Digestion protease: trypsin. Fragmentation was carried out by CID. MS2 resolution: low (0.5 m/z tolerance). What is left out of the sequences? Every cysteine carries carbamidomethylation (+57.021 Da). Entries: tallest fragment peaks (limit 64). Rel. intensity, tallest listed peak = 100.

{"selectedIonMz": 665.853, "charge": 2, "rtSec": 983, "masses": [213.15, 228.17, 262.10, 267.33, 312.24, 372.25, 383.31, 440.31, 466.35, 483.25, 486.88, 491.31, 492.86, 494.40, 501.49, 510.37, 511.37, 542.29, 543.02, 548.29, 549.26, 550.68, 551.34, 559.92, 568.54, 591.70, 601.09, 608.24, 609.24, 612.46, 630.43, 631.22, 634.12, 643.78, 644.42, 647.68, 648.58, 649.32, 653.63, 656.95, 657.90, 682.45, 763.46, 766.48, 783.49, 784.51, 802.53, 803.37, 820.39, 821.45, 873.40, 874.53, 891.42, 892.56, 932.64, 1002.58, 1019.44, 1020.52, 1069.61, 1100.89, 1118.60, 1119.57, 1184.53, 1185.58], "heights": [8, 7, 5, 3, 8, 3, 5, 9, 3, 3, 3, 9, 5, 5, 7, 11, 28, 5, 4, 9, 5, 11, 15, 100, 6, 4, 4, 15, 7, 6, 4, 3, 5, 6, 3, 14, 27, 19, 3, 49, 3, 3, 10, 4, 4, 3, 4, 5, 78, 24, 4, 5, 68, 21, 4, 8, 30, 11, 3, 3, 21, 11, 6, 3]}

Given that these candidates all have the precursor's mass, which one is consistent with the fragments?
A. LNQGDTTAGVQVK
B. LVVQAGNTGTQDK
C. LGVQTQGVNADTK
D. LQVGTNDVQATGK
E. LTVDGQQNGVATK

(B)

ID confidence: 0.99
Explained peaks: 213.15: b2, 262.10: y2, 312.24: b3, 372.25: y3-H2O, 440.31: b4, 483.25: a5, 491.31: y4, 494.40: b5-NH3, 510.37: y10++, 511.37: b5, 548.29: y5, 551.34: b6-NH3, 559.92: y11++, 649.32: y6, 656.95: precursor-H2O++, 682.45: b7, 763.46: y7, 766.48: b8-NH3, 783.49: b8, 803.37: y8-NH3, 820.39: y8, 821.45: y8 isotope, 873.40: y9-H2O, 891.42: y9, 892.56: y9 isotope, 1019.44: y10, 1020.52: y10 isotope, 1069.61: b11, 1118.60: y11, 1119.57: y11 isotope, 1184.53: b12, 1185.58: b12 isotope